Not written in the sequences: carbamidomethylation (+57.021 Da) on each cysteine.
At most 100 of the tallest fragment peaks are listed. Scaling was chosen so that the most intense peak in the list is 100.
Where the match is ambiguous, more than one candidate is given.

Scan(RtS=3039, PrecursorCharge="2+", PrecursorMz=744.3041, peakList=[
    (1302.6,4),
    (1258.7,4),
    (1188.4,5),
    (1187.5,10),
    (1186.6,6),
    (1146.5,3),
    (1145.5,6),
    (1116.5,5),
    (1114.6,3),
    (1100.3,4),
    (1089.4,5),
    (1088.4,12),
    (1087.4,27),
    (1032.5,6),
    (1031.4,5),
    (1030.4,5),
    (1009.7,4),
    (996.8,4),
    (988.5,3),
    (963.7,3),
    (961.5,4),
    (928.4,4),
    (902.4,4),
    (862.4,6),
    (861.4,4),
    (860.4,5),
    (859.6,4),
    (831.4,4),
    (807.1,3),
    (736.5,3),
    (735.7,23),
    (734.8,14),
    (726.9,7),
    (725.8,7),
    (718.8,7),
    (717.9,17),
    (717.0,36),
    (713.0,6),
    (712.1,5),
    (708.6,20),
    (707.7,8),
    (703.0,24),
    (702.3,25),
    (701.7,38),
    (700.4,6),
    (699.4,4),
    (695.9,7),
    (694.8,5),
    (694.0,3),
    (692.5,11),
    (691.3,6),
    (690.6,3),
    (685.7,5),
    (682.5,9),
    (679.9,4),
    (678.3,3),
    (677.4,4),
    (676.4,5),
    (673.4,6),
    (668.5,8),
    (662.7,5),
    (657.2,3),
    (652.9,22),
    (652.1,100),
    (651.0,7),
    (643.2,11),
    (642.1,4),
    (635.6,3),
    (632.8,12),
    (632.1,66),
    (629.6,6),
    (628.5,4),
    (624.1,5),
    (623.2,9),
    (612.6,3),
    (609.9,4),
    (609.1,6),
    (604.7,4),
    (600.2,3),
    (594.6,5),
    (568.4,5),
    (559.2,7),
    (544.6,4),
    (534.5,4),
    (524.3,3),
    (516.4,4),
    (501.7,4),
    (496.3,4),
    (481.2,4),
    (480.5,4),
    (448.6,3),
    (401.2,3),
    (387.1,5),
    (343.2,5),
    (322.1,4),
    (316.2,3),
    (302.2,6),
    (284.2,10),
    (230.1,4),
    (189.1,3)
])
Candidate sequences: unidentified
Neutral mass: 1486.594 Da

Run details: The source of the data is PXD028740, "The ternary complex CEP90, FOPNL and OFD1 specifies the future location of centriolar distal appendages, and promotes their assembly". Sampled organism(s): Homo sapiens. Digestion was done with trypsin. The instrument in this experiment was Orbitrap Fusion; ions were fragmented by CID. Fragment tolerance: 0.5 m/z.